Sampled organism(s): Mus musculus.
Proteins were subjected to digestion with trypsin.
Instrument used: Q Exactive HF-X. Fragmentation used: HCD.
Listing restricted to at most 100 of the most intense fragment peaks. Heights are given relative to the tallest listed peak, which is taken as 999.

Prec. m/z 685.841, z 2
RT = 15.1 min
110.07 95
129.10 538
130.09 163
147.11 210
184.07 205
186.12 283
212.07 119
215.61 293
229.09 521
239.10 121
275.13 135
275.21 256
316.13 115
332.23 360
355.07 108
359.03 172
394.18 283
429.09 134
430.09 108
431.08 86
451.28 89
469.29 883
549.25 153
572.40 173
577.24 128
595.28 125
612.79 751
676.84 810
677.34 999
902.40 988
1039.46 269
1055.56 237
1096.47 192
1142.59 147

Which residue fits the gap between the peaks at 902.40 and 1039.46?
The gap is 137.06, which matches histidine (H), residue mass 137.06.

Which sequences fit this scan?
{"NNSSVERDHGKK": 0.98}

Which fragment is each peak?
677.34 is precursor-NH3++, 902.40 is b(8)+, 469.29 is y(4)+, 676.84 is precursor-H2O++, 612.79 is b(11)++, 129.10 is y(1)-H2O+, 229.09 is b(2)+, 332.23 is y(3)+, 186.12 is int GK, 1039.46 is b(9)+, 275.21 is y(2)+, 1055.56 is y(9)+, 147.11 is y(1)+, 1096.47 is b(10)+, 130.09 is y(1)-NH3+, 1142.59 is y(10)+, 212.07 is b(2)-NH3+, 316.13 is b(3)+, 110.07 is imm(H), 451.28 is y(4)-H2O+

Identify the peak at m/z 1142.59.
m/z 1142.59 = y(10)+; the last 10 residues (SSVERDHGKK), charge 1+.

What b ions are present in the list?
b2, b3, b8, b9, b10 and b11.

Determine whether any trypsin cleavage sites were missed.
2, located after R7 and K11.

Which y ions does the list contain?
y1, y2, y3, y4, y9 and y10.